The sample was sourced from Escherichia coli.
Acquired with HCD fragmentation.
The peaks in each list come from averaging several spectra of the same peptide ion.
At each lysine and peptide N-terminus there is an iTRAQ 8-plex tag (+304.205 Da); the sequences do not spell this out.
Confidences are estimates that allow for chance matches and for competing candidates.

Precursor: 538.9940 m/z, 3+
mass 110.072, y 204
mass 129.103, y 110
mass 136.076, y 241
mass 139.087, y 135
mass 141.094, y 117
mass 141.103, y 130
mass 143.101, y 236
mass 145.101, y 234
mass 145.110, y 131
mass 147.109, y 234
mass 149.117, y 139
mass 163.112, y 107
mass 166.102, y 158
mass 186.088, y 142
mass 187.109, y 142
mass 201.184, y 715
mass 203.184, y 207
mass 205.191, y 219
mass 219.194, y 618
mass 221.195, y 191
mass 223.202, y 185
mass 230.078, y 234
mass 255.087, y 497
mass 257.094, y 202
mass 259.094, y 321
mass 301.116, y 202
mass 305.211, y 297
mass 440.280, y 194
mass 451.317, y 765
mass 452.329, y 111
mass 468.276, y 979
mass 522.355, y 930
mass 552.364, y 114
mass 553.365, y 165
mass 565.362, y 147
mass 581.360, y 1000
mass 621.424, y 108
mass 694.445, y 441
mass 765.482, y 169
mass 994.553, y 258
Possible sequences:
* YLLANDVAK (prob. 99%)
Modified residues: only the fixed ones; Formula: C60[13C]14H123N17[15N]2O20; Calculated monoisotopic mass: 1613.9602 Da; Bonds covered: 7 of 8; Species: Escherichia coli; Order not shown by the fragments: N5-D6
Peak annotations: 451.317 = y1 | 522.355 = y2 | 621.424 = y3 | 468.276 = b1 | 581.360 = b2 | 694.445 = b3 | 765.482 = b4 | 994.553 = b6 | 440.280 = a1 | 553.365 = a2 | 186.088 = int(AN) | 230.078 = int(ND) | 301.116 = int(AND) | 136.076 = Imm-Y | 305.211 = whole tag | 452.329 = y1 isotope